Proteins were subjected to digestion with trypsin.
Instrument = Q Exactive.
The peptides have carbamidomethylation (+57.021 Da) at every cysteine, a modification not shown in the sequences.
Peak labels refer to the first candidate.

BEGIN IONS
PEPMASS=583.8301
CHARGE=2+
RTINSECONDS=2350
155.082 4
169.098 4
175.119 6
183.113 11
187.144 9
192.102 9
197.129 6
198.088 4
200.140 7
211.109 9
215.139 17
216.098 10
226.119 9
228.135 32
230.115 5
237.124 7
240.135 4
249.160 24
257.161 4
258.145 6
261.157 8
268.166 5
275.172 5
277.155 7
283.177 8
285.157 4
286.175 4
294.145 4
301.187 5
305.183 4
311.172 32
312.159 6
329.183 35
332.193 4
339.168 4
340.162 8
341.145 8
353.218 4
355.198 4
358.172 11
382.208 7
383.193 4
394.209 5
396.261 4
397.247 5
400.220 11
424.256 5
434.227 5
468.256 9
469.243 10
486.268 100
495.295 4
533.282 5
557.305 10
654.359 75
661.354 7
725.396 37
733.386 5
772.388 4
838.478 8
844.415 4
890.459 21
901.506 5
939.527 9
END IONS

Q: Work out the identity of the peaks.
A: int(PG) at 155.082, int(AP) at 169.098, int(TL-CO) at 187.144, int(TL-H2O) at 197.129, int(NT-H2O) at 198.088, a2 at 200.140, b2-NH3 at 211.109, int(TL) at 215.139, int(NT) at 216.098, int(APG) at 226.119, b2 at 228.135, int(APA) at 240.135, y2 at 261.157, int(TLA-H2O) at 268.166, int(TLA) at 286.175, a3 at 301.187, b3-H2O at 311.172, b3-NH3 at 312.159, b3 at 329.183, y3 at 332.193, int(PGAN) at 340.162, int(LAPA) at 353.218, int(PAPGA) at 394.209, int(NTLA) at 400.220, b4-H2O at 424.256, y5-NH3 at 469.243, y5 at 486.268, b5-H2O at 495.295, y6 at 557.305, y7 at 654.359, y8 at 725.396, y9 at 838.478, y10 at 939.527

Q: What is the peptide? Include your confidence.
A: {"LNTLAPAPGANK": 0.99}

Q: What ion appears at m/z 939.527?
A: You are looking at y10 at m/z 939.527, which corresponds to the last 10 residues (TLAPAPGANK), charge 1+.

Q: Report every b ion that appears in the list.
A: b2 and b3.

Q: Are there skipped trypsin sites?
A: Missed sites: 0.